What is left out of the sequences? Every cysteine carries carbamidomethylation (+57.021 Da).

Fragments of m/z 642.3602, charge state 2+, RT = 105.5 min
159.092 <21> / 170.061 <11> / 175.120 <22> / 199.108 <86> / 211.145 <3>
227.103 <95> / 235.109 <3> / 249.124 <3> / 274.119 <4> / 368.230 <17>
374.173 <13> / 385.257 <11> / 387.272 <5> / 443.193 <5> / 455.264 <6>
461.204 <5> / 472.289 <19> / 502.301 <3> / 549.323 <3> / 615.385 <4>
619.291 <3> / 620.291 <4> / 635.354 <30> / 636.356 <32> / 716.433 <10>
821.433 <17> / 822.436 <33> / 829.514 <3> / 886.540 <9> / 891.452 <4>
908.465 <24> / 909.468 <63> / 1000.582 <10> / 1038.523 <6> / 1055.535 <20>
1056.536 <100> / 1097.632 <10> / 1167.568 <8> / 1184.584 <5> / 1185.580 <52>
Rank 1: WPNGLTLDLVR (prob. 90%)
PTMs: none
Share of listed intensity explained: 13%
Bond coverage: 9 of 10
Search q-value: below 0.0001
Precursor neutral mass: 1282.706 Da
What each peak is:
- W immonium, 159.092
- y1, 175.120
- y3, 387.272
- y4, 502.301
- y10(2+), 549.323
- y5, 615.385
- y6, 716.433
- y7, 829.514
- y8, 886.540
- y9, 1000.582
- y10, 1097.632

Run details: The sample was taken from Bombyx mori. The sample: material: whole animal; time: pupa, day 3 post-pupation; stage: pupa. Protease for the digest: trypsin. The fragmentation method was HCD, and the measurements were made on Orbitrap Exploris 480.